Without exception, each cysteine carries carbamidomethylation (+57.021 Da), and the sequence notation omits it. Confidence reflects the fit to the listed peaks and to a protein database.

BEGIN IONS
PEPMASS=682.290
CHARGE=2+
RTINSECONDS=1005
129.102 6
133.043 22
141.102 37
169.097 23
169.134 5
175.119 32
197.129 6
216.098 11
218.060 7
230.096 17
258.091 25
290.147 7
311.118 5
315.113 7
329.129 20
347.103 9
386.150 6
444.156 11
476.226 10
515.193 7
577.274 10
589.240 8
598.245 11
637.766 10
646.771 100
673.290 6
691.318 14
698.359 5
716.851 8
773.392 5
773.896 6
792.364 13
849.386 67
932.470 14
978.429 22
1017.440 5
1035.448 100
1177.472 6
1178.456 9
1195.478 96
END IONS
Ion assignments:
ion	m/z
imm. C(cam)	133.043
a2	141.102
b2	169.097
y1	175.119
int. TN	216.098
int. CG	218.060
int. PC-CO	230.096
int. PC	258.091
y2	290.147
b3-H2O	311.118
int. PCG	315.113
b3	329.129
int. CGE	347.103
b4	386.150
int. PCGE	444.156
y3	476.226
b5	515.193
y4	577.274
y10-H2O²⁺	589.240
y10²⁺	598.245
y11-H2O²⁺	637.766
y11²⁺	646.771
parent-H2O²⁺	673.290
y5	691.318
y6	792.364
y7	849.386
y8	978.429
y9-H2O	1017.440
y9	1035.448
y10-H2O	1177.472
y10-NH3	1178.456
y10	1195.478
Candidates:
1. APCGEGTNTWDR, 0.99
Modified residues: only the fixed ones | Elemental formula: C55H82N18O21S | Calculated monoisotopic mass: 1362.5623 Da | Intensity explained: 93% | Backbone bonds with an ion: 11 of 11 | Order not fixed by the main ion series: none

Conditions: Origin (species): Arabidopsis thaliana. Recorded for this sample: material: whole seedlings; time: 11 days old. Protease: trypsin. Which instrument and fragmentation? Orbitrap Fusion Lumos and HCD.